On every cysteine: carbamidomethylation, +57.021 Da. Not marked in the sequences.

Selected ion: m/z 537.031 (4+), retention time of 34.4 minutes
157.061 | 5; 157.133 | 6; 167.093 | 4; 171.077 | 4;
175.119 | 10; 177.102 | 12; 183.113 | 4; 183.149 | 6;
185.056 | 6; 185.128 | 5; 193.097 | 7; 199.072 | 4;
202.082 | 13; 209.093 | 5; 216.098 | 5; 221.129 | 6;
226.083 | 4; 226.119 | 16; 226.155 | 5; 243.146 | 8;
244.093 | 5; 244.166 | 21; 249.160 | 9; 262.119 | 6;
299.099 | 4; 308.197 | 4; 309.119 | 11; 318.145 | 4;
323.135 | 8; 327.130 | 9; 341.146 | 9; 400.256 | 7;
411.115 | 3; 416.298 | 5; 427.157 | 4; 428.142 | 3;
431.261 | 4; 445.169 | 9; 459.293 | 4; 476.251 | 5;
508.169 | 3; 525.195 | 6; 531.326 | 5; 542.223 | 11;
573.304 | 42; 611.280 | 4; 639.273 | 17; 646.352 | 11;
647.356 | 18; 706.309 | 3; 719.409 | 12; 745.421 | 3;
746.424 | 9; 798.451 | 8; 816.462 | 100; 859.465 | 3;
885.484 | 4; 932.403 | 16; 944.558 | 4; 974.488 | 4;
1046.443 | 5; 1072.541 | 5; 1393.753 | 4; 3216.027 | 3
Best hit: SNNEPPLSTFNKPPYSKPK - 99%
Modified residues: none | Molecular formula: C97H149N25O30 | Calculated mass: 2144.0902 Da | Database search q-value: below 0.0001 | From protein: NSFL1 cofactor p47 (G4VAK6) | Protein's organism: Schistosoma mansoni | Observed mass: 2144.095 Da
Matched peaks:
mz,ion
816.462,y7
573.304,internal PPYSK
244.166,y2
639.273,b6
202.082,b2
719.409,y6
542.223,b5
445.169,b4
341.146,internal NEP
243.146,internal NK
323.135,internal NEP-H2O
798.451,y7-H2O
525.195,b5-NH3
262.119,internal FN
185.056,b2-NH3
244.093,internal NE
476.251,internal PYSK
216.098,internal NE-CO
226.155,y2-H2O
427.157,b4-H2O
299.099,b3-NH3
944.558,y8
611.280,a6
1393.753,y12
459.293,y4
308.197,internal PPL
226.083,internal NE-H2O
428.142,b4-NH3

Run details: The sample comes from Schistosoma mansoni. The sample: material: esophageal fragment; time: adult, 45 days after mouse infection. Protease: trypsin.